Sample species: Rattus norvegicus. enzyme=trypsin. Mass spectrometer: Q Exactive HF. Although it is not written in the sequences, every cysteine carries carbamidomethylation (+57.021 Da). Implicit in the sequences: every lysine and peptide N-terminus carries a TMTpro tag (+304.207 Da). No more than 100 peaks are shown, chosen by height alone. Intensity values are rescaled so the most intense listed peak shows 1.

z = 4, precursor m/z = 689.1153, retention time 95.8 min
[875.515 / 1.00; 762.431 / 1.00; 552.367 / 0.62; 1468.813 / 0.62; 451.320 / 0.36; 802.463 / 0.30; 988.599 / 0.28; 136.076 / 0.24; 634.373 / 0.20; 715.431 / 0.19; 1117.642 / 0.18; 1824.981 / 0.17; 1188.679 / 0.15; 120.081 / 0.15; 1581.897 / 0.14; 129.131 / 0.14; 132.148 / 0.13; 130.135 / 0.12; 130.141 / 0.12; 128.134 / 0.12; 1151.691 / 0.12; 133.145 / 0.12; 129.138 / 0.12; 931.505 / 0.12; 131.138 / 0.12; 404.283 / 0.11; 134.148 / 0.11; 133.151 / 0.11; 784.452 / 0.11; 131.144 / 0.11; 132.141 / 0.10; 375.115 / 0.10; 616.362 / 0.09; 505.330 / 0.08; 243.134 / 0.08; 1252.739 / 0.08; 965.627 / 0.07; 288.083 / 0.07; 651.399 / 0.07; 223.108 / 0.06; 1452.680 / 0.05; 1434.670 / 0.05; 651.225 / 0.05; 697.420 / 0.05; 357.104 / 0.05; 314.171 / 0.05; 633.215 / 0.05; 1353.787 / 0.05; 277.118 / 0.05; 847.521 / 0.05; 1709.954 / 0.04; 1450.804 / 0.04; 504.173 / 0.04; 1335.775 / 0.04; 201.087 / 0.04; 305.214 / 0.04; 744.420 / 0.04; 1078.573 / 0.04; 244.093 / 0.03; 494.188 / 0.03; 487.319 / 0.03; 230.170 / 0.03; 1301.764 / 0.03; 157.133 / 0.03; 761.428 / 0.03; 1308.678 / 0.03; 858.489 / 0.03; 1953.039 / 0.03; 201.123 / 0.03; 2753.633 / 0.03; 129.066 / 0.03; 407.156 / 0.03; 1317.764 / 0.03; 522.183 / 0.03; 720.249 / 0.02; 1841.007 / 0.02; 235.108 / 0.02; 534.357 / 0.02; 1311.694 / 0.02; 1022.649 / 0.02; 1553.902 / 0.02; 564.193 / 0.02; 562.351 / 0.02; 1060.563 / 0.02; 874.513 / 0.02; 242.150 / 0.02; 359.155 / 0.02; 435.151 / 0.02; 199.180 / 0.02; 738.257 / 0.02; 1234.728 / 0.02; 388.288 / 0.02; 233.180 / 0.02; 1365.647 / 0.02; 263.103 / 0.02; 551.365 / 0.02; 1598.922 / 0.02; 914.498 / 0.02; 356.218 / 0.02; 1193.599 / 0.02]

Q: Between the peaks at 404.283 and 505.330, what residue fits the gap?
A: Measured gap 101.047 versus residue mass 101.048: a match to threonine (T).

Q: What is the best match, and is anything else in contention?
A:
1) VTEQLIEAISN(deam)GDFESYTK - 99%

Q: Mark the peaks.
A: imm F 120.081, reporter 128.134, reporter 129.131, reporter 129.138, reporter 130.135, reporter 130.141, reporter 131.138, reporter 131.144, reporter 132.141, reporter 132.148, reporter 133.145, reporter 133.151, reporter 134.148, imm Y 136.076, int. EA 201.087, int. IS 201.123, int. DF-CO 235.108, int. QL 242.150, int. IE 243.134, int. DF 263.103, int. FE 277.118, int. N(deam)GD 288.083, tag ion 305.214, int. IEA 314.171, int. LIE 356.218, int. TEQ 359.155, int. SN(deam)GD 375.115, b1+ 404.283, int. N(deam)GDF 435.151, y1+ 451.320, b2-H2O+ 487.319, b2+ 505.330, y2-H2O+ 534.357, y2+ 552.367, b3-H2O+ 616.362, b3+ 634.373, y3-H2O+ 697.420, y3+ 715.431, b4-H2O+ 744.420, b4+ 762.431, y4-H2O+ 784.452, y4+ 802.463, a5+ 847.521, b5-NH3+ 858.489, b5+ 875.515, y5+ 931.505, b6+ 988.599, y6-H2O+ 1060.563, y6+ 1078.573, b7+ 1117.642, b8+ 1188.679, y7+ 1193.599, b9+ 1301.764, y9+ 1365.647, y10-H2O+ 1434.670, y10+ 1452.680

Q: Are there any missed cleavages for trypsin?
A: Zero missed sites.

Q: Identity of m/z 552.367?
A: The peak at m/z 552.367 is the ion y2+, which here means the last 2 residues (TK), charge 1+.

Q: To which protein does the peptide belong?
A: Calcium/calmodulin-dependent protein kinase type II subunit alpha (Camk2a, P11275), residues 353 to 371.

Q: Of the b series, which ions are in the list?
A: b1, b2, b3, b4, b5, b6, b7, b8 and b9.